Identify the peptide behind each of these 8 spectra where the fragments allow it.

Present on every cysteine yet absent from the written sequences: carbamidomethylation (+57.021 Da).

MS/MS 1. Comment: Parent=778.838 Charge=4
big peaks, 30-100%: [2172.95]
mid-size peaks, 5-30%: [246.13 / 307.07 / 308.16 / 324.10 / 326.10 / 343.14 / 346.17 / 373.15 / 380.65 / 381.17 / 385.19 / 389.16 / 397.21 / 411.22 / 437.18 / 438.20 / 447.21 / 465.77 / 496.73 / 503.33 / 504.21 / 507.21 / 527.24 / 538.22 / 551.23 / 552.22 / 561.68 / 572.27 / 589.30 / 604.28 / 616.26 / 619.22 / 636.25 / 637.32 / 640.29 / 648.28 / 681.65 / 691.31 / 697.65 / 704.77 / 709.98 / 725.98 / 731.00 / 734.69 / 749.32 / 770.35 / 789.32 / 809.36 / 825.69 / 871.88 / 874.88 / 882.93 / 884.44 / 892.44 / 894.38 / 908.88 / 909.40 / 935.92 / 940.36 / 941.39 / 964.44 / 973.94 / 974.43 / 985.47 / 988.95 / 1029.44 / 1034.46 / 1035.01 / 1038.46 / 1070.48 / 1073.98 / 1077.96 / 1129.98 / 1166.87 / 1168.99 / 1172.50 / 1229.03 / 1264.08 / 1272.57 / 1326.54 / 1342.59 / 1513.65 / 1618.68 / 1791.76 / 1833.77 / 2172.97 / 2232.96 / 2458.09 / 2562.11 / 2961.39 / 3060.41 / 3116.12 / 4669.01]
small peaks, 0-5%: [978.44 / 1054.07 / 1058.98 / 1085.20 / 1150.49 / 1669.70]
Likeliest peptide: YCLNPEYPELSEPTHNHHPHNYYNS
Probability: 0.90
Fragment ions:
y7 894.38
y13++ 809.36
y15 1833.77
y16++ 973.94
y17++ 1038.46
y18 2172.95
y21 2562.11
b2 324.10
b3 437.18
b4 551.23
b5 648.28
y8-H2O++ 507.21
y9-H2O 1150.49
y15-NH3++ 908.88
y17-H2O++ 1029.44
y18-H2O++ 1077.96
y21-H2O++ 1272.57
int NPEY 504.21

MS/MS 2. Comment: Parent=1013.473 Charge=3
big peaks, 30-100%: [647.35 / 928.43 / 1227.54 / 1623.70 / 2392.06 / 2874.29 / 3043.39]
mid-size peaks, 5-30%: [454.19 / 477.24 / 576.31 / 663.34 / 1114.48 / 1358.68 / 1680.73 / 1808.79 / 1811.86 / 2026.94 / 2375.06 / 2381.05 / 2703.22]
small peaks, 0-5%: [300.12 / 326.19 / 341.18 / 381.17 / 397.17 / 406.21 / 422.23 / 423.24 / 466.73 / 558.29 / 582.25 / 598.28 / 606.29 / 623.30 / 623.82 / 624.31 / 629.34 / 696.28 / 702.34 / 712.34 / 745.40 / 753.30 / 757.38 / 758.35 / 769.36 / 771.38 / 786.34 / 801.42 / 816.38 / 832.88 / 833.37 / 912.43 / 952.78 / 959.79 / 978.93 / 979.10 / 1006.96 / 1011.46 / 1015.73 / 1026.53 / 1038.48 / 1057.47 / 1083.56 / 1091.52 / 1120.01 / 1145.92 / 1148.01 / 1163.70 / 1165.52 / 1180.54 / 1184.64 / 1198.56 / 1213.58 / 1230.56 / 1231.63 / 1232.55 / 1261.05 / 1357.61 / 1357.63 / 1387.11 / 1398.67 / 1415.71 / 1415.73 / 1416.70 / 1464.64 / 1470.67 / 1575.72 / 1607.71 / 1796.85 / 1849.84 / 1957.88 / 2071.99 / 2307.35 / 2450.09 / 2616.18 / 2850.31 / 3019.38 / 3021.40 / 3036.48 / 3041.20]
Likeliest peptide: GLPGPPGAPGPQGFQGPP(ox)GEP(ox)GEP(ox)GGSGPMGPR
Probability: 0.35
Fragment ions:
y8 758.35
y10 928.43
y11 1057.47
y12 1114.48
y13 1227.54
y17 1623.70
y18 1680.73
y19 1808.79
y21++ 1006.96
y24++ 1148.01
y25 2392.06
y29++ 1357.61
b7 576.31
b8 647.35
b10 801.42
b12 1026.53
b13 1083.56
b15 1358.68
b16 1415.71
b20 1811.86
y25-NH3 2375.06
y31-H2O 2850.31
b8-H2O 629.34
b14-NH3 1213.58
b16-NH3 1398.67
int P(ox)GE 300.12
int PP(ox)GE 397.17
int PGPPGA 477.24

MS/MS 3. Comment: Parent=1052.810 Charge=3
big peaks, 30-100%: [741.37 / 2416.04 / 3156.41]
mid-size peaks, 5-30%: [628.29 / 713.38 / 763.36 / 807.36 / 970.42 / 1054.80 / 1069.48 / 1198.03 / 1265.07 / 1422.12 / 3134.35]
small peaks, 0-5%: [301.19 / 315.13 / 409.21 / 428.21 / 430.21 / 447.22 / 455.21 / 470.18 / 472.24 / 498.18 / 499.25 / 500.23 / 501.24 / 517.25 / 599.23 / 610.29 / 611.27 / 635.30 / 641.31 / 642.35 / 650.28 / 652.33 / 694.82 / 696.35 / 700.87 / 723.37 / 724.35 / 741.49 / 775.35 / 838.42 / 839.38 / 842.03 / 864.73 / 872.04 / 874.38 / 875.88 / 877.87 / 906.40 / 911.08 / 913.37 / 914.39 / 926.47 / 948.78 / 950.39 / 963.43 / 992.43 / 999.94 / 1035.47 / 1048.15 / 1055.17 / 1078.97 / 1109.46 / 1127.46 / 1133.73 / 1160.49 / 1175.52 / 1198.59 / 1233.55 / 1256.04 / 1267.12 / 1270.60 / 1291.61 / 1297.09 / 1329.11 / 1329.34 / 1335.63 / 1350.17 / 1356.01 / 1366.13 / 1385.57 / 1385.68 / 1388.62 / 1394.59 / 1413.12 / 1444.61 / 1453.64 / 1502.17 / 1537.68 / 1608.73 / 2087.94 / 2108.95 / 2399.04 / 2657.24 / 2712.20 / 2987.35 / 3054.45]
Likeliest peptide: ALEDAQIPYSAVEQACVGYVYGDSTSGQR with a sodium ion in place of a proton (+21.982 Da); the site is not settled
Probability: 0.40
Fragment ions:
y4 447.22
y6 635.30
y8 807.36
y9 970.42
y10 1069.48
y13 1388.62
y13++ 694.82
y16++ 874.38
y22 2416.04
y23++ 1265.07
y24++ 1329.11
y26++ 1422.12
b5 500.23
b6 628.29
b7 741.37
b8 838.42
b14 1537.68
b15 1608.73
b19 2087.94
y4-NH3 430.21
y22-NH3 2399.04
y23-H2O++ 1256.04
y26-H2O++ 1413.12
b6-H2O 610.29
b6-NH3 611.27
b7-H2O 723.37
b7-NH3 724.35
a5 472.24
a7 713.38
prec 3156.41
int DAQ 315.13
int DAQI 428.21

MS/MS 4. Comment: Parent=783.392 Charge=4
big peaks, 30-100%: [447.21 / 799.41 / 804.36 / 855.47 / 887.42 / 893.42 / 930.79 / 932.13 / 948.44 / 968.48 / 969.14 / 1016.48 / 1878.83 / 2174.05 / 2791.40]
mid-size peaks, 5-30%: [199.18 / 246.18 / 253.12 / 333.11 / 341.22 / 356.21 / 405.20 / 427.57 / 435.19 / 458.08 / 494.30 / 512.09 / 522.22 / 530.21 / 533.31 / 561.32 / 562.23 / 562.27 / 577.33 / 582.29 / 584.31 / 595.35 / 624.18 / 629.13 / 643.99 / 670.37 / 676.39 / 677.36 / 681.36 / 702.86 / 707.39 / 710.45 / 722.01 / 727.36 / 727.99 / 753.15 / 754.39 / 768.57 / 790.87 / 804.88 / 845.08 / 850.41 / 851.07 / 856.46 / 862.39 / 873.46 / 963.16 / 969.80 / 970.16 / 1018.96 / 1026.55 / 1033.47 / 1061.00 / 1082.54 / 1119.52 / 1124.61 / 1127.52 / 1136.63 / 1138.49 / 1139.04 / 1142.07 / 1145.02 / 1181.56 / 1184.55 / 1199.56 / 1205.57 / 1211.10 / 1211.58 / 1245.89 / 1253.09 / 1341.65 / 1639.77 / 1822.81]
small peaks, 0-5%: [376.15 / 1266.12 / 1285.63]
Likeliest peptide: NIILEEGKEILVGDVGQTVDDPYTTFVK and a calcium ion in place of two protons (+37.947 Da), position not fixed by the fragments
Probability: 0.40
Fragment ions:
y2 246.18
y4 494.30
y5 595.35
y7 855.47
y9++ 562.23
y14++ 804.36
y17 1878.83
y21++ 1181.56
y25+++ 930.79
y26+++ 968.48
b3 341.22
b9 1026.55
b12++ 676.39
y5-H2O 577.33
y23-NH3++ 1266.12
b10-H2O++ 561.32
int DPY 376.15

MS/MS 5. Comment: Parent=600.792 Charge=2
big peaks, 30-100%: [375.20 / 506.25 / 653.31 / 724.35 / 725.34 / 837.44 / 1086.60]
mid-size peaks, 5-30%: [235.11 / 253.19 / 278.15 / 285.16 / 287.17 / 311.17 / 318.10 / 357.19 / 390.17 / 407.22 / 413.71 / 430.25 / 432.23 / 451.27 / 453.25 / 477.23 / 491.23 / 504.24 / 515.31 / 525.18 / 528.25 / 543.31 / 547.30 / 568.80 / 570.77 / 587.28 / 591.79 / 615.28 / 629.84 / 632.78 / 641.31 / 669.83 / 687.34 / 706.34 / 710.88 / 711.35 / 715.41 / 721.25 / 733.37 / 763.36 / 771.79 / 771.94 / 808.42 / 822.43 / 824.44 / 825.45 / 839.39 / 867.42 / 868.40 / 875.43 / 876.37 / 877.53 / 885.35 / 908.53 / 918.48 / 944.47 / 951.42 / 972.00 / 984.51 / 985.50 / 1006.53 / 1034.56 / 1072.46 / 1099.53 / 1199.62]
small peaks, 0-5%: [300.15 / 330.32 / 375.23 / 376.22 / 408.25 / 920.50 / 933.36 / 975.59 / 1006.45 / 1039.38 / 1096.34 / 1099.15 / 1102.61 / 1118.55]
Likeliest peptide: TDFLAFMPMK
Probability: 0.99
Fragment ions:
y2 278.15
y3 375.20
y4 506.25
y5 653.31
y6 724.35
y7 837.44
y8 984.51
y9 1099.53
b4 477.23
prec-H2O++ 591.79

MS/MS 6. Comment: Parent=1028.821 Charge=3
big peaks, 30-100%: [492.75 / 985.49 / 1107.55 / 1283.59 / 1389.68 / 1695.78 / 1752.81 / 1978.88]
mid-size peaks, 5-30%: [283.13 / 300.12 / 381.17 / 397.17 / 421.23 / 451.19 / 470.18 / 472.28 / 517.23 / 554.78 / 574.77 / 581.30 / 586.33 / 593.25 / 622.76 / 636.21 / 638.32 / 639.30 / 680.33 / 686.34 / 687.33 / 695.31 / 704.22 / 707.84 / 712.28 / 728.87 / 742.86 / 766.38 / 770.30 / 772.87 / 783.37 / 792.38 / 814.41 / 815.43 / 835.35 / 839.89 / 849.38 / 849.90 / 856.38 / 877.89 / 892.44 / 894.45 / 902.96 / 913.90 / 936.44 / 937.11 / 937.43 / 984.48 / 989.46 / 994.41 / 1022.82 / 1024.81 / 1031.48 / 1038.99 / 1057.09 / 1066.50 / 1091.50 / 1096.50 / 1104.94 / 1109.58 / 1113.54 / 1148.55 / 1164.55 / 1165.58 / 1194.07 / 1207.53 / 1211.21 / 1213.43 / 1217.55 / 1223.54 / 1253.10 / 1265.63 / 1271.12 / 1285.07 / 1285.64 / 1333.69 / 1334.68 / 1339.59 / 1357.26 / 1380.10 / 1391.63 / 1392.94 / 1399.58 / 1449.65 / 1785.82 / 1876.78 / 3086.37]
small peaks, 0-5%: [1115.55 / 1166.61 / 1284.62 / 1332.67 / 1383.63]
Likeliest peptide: GPQGLQGQQGGVGPAGP(ox)P(ox)GEP(ox)GEP(ox)GPMGPIGSR
Probability: 0.30
Fragment ions:
y6 586.33
y10 984.48
y10++ 492.75
y11 1113.54
y13 1283.59
y17 1695.78
y18 1752.81
y21++ 989.46
y22++ 1038.99
b6 581.30
b7 638.32
b8 766.38
b9 894.45
b12 1107.55
b13 1164.55
b15 1332.67
b16 1389.68
y11-NH3 1096.50
y17-NH3++ 839.89
prec-H2O+++ 1022.82
int P(ox)GE 300.12
int EP(ox)GP 397.17

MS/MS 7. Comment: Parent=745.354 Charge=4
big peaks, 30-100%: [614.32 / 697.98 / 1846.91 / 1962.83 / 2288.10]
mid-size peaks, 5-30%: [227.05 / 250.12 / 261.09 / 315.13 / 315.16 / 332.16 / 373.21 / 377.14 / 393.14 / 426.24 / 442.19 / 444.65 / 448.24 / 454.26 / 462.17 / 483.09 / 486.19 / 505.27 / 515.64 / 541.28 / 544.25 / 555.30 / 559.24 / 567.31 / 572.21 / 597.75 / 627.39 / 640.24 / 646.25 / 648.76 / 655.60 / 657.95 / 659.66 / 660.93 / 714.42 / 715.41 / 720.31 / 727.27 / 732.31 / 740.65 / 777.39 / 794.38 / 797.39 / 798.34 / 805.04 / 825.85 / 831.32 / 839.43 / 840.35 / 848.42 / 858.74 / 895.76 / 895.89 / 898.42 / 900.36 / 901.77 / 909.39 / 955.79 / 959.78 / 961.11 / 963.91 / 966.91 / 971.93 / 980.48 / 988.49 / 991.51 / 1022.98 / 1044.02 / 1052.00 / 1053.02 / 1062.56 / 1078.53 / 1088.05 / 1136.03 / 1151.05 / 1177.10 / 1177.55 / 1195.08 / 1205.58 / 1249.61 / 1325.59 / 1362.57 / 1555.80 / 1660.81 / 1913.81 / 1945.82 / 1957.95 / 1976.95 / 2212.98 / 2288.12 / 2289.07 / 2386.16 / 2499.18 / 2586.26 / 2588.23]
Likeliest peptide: NYDAQVNAQQWADKCTFSHSPIELR
Probability: 0.80
Fragment ions:
y5 627.39
y6 714.42
y7++ 426.24
y14 1660.81
y15 1846.91
y17++ 1052.00
y19 2288.10
y22 2586.26
b3 393.14
y16-NH3 1957.95
y18-H2O++ 1078.53
y19-NH3++ 1136.03
y21-NH3++ 1249.61
b2-NH3 261.09
a2 250.12

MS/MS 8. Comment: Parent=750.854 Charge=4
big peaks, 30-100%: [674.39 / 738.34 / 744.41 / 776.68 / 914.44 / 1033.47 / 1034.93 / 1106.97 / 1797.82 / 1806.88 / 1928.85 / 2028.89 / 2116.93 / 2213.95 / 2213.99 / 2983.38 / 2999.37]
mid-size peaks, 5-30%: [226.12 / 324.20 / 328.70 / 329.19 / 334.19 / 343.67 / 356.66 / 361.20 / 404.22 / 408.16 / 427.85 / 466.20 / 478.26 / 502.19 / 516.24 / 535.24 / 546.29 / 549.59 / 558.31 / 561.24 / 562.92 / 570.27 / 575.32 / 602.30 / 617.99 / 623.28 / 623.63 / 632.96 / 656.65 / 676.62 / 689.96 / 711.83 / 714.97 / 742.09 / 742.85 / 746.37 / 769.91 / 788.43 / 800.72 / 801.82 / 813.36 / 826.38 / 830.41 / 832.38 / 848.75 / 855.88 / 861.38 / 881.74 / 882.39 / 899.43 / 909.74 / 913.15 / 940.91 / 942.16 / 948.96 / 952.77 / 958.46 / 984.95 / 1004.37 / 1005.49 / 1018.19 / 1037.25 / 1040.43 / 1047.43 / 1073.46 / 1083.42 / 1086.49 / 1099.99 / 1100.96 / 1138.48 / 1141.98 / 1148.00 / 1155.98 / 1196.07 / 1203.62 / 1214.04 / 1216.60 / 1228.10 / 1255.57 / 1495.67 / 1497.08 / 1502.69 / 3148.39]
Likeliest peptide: unidentified

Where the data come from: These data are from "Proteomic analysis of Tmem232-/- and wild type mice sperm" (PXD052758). Sample source (organism): Mus musculus. The study asks how loss of the transmembrane protein TMEM232 causes immotile, malformed sperm and male infertility in mice. Sperm from caudal epididymides of three Tmem232 knockout and three wild-type adult mice were compared by TMT-labelled quantitative proteomics. The sample was digested using trypsin. MS used: timsTOF Pro. The software merged each recognised isotope cluster into one peak at charge 1.